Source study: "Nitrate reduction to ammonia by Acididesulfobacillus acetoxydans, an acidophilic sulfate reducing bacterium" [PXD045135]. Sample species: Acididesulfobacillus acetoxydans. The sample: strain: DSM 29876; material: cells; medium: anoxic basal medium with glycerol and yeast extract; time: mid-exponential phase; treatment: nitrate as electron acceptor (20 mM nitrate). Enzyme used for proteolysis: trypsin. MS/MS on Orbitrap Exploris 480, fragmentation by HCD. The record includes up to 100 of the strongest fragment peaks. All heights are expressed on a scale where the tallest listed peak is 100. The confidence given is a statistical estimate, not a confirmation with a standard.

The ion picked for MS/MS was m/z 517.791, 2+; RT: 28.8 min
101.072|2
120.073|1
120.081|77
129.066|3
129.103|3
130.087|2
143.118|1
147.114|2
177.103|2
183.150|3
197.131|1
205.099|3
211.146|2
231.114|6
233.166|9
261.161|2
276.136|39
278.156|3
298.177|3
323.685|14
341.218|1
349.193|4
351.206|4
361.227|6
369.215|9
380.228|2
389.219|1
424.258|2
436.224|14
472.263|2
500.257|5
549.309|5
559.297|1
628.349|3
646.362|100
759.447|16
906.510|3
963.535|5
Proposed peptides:
#1 AGFLPISAMK	very strong
Mods: none
Formula: C48H79N11O12S
Calculated monoisotopic mass: 1033.5630 Da
Cleavages seen: 9 of 9
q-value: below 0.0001
Precursor neutral mass: 1033.567 Da
Marked peaks: y1+ = 147.114, y2+ = 278.156, y3+ = 349.193, y4+ = 436.224, y5+ = 549.309, y6+ = 646.362, y6++ = 323.685, y7+ = 759.447, y7++ = 380.228, y8+ = 906.510, y9+ = 963.535, b2+ = 129.066, b3+ = 276.136, b4+ = 389.219, y1-H2O+ = 129.103, y1-NH3+ = 130.087, y6-H2O+ = 628.349, a2+ = 101.072, a4+ = 361.227, internal GF-CO = 177.103, internal LP-CO = 183.150, internal GF = 205.099, internal LP = 211.146, internal FL-CO = 233.166, internal FL = 261.161, internal PIS = 298.177, internal PISA = 369.215, internal PISAM = 500.257, F immonium = 120.081